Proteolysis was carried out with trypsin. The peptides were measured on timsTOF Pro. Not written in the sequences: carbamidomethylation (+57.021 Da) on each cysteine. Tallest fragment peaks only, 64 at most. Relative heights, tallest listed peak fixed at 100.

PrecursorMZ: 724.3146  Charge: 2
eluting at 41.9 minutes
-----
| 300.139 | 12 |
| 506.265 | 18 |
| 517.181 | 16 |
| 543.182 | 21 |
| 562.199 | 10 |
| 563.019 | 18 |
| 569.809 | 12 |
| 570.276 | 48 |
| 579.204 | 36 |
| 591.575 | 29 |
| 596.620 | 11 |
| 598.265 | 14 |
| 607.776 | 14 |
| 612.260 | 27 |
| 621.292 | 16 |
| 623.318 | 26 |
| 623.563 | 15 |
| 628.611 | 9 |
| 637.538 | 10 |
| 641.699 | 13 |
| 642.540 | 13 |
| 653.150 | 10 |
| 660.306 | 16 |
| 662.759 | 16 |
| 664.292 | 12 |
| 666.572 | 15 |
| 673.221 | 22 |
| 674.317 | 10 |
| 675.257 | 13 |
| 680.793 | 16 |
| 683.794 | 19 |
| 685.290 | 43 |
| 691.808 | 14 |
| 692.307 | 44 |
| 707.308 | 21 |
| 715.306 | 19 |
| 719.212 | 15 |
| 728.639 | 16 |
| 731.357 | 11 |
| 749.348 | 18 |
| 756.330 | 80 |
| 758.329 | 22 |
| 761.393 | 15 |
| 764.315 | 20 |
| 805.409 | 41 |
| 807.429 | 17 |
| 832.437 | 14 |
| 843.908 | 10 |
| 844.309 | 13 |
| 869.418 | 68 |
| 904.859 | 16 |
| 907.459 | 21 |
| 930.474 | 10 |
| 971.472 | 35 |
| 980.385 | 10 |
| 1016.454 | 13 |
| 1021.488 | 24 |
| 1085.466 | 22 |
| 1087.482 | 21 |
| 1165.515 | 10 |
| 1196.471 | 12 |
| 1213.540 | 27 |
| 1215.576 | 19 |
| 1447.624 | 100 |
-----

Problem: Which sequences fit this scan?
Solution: SM(ox)QDTLADM(ox)FTR - very high

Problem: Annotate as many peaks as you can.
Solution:
- 506.265: y4-CH4SO
- 570.276: y4
- 579.204: b5
- 598.265: y10-H2O^2
- 621.292: y5-CH4SO
- 675.257: b6-NH3
- 680.793: y11^2
- 685.290: y5
- 692.307: p-CH4SO^2
- 715.306: p-H2O^2
- 756.330: y6
- 869.418: y7
- 1021.488: y9-CH4SO
- 1085.466: y9
- 1213.540: y10

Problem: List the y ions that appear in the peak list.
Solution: y4, y5, y6, y7, y9, y10 and y11.

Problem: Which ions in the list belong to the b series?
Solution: b5.

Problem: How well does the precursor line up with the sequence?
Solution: From the calculated m/z, 724.3132, an error of +1.9 ppm follows.